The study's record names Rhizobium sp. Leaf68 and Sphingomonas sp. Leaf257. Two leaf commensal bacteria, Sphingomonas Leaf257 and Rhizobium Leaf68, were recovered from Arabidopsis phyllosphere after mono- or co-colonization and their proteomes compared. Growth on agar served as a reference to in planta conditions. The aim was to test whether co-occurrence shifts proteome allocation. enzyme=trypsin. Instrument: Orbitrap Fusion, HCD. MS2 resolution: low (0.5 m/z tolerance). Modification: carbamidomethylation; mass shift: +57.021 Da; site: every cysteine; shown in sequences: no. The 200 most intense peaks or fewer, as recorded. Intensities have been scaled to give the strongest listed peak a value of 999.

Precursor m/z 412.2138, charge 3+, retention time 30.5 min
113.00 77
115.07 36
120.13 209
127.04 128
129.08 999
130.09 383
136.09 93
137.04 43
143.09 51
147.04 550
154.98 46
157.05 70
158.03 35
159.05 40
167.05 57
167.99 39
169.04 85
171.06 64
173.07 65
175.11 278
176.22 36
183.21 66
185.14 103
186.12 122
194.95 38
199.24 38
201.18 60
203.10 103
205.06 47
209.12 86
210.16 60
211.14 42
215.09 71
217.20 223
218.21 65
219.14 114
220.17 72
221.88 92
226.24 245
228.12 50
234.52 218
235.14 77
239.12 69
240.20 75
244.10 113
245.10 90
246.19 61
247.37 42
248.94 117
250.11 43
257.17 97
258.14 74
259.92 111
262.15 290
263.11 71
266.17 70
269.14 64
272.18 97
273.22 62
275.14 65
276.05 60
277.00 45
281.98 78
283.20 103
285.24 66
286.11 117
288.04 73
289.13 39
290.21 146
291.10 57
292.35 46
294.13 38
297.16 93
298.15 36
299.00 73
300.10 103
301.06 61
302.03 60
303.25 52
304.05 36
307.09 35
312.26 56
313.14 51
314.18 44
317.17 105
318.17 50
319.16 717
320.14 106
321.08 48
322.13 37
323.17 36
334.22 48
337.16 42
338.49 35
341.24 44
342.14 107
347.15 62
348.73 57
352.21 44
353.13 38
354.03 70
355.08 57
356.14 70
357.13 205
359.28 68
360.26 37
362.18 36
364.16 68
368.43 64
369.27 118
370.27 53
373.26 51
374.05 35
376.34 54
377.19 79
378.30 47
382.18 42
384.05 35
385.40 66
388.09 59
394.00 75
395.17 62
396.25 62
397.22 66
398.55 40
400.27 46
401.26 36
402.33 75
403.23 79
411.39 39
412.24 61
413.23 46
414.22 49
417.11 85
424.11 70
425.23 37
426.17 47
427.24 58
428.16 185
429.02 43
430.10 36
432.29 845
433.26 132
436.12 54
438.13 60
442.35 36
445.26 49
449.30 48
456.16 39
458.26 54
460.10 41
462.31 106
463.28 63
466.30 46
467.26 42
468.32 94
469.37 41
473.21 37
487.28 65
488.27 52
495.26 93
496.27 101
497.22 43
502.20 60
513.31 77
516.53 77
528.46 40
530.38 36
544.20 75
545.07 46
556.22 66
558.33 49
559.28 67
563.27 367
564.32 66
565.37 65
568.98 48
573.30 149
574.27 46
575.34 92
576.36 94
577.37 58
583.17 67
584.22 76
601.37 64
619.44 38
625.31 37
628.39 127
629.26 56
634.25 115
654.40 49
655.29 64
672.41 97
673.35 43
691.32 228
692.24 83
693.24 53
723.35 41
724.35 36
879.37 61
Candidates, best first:
1. VKQGMGAMLGDK, 0.99
Formula: C51H91N15O16S2
Monoisotopic mass: 1233.6210 Da
Error: -1.1 ppm
Observed mass: 1233.620 Da
Stretches of unproven order: V1-K2, G4-M5
Explained peaks: 147.04 y1, 262.15 y2, 319.16 y3, 432.29 y4, 563.27 y5, 634.25 y6, 691.32 y7, 879.37 y9, 228.12 b2, 672.41 b7, 129.08 y1-H2O, 244.10 y2-H2O, 433.26 y4 M+1, 564.32 y5 M+1, 692.24 y7 M+1